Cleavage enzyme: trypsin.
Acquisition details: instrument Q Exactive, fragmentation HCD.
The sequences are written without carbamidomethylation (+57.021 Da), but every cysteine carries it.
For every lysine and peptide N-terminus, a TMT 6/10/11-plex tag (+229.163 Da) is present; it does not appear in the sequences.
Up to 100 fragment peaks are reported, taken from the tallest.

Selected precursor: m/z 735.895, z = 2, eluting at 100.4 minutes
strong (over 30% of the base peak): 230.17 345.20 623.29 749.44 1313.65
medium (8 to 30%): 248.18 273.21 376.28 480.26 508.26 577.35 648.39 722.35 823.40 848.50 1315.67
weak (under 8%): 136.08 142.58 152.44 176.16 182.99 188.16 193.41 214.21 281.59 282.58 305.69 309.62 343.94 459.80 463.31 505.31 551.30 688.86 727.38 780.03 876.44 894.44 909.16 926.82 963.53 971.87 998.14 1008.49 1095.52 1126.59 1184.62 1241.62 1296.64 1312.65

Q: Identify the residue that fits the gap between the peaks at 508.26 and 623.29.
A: The gap amounts to 115.03; the matching residue is asparagine (N) with deamidation at residue mass 115.03.

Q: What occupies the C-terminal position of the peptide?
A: It is lysine (K).

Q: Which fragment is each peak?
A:
376.28 → y1
463.31 → y2
577.35 → y3
648.39 → y4
749.44 → y5
848.50 → y6
963.53 → y7
1126.59 → y8
345.20 → b1
508.26 → b2
623.29 → b3
722.35 → b4
823.40 → b5
894.44 → b6
1008.49 → b7
1095.52 → b8
876.44 → b6-H2O
480.26 → a2
727.38 → precursor-NH3++
136.08 → immonium Y
230.17 → intact tag

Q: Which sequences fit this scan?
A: DYN[+0.9840]VTANSK
Confidence: 0.99

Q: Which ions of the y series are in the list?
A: y1, y2, y3, y4, y5, y6, y7 and y8.

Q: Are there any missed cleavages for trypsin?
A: No, none.

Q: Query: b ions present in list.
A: b1, b2, b3, b4, b5, b6, b7 and b8.